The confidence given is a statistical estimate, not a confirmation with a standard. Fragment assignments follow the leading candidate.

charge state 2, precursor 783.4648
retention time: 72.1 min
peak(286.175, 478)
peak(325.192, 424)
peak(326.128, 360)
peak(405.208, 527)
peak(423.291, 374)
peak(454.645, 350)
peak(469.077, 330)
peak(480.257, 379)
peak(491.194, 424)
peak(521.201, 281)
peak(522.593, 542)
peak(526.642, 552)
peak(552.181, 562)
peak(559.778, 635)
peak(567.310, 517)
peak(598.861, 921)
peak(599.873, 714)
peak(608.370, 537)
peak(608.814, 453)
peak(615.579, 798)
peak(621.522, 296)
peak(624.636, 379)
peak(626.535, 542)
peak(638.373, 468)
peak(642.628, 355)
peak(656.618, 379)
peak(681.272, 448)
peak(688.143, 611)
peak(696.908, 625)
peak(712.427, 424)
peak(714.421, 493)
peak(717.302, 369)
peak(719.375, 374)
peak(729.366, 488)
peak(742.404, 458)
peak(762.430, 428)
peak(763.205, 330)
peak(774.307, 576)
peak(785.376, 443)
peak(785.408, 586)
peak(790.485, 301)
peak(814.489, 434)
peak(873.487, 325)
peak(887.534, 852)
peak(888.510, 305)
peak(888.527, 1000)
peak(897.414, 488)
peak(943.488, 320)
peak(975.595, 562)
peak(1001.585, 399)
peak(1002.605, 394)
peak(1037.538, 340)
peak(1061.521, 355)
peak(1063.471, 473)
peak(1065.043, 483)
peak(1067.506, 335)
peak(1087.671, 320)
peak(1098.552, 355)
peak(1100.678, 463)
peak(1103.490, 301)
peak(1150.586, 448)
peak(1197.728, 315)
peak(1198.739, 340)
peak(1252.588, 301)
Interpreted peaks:
790.49  y7
887.53  y8
1087.67  b11
Assignment: IAANPVLPLVVFANK
Match probability: 60%
Other contenders: none
Precursor neutral mass: 1564.915 Da

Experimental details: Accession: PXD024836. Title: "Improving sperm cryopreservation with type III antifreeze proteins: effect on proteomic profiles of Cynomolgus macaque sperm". Recorded for this sample: organism: Macaca fascicularis; material: sperm. The protease here was trypsin. The instrument was timsTOF Pro.